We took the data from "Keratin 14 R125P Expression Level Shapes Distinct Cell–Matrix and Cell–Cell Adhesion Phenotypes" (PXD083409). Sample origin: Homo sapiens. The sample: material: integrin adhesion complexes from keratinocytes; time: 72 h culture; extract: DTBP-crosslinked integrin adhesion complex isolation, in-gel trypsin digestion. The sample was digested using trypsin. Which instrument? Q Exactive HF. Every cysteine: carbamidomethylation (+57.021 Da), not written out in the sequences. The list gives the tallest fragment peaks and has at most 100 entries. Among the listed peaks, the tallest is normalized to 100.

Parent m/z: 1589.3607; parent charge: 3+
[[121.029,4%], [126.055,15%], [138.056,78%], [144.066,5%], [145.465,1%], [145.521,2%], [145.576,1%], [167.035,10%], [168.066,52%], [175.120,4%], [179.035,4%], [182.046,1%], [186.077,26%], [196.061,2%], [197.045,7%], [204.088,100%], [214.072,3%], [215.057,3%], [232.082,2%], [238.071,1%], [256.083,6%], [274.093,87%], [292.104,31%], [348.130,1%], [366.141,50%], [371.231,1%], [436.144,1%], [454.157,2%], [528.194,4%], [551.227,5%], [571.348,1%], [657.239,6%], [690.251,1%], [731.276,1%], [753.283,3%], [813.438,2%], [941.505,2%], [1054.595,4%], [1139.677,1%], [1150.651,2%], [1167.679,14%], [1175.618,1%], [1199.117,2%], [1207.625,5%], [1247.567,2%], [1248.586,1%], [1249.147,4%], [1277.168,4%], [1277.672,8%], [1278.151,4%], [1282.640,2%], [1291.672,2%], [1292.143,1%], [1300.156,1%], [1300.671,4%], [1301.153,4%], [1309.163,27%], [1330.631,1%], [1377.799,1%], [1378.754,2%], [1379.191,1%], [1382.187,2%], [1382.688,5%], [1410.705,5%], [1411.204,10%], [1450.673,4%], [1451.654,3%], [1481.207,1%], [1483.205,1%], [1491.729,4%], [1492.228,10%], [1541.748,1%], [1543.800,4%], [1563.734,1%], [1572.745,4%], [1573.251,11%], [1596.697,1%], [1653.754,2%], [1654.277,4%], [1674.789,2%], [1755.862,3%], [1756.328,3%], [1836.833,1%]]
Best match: KIESINQQLLPLGN[+2350.8304]ISDNM[+15.9949]DR isolated at M+1 - high
Monoisotopic mass: 4764.0575 Da; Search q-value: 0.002; Organism: Homo sapiens; Neutral mass: 4765.060 Da (M+1 peak); Residues the ladder does not order: K1-E3, S4-I5, N6-Q7, P11-L12, G13-I15, S16-D17, N18-M19
What each peak is:
204.088,ox HexNAc
274.093,ox NeuAc-H2O
138.056,ox HexNAc fragment
168.066,ox HexNAc-2H2O
366.141,ox HexHexNAc
292.104,ox NeuAc
1309.163,Y1++
186.077,ox HexNAc-H2O
1167.679,b10
1573.251,Y4++ isotope
1411.204,Y2++ isotope
1492.228,Y3++ isotope
657.239,ox HexHexNAcNeuAc
1410.705,Y2++
1207.625,Y0++
144.066,ox HexNAc fragment
1382.688,Y1+Fuc++ isotope
551.227,y4
528.194,ox Hex2HexNAc
1572.745,Y4++
1054.595,b9
175.120,y1
1491.729,Y3++
753.283,y6
1653.754,Y5++
813.438,b7
1150.651,b10-NH3
1382.187,Y1+Fuc++
1247.567,y11
941.505,b8
1377.799,b12
571.348,b5
145.576,y2++
1139.677,a10
371.231,b3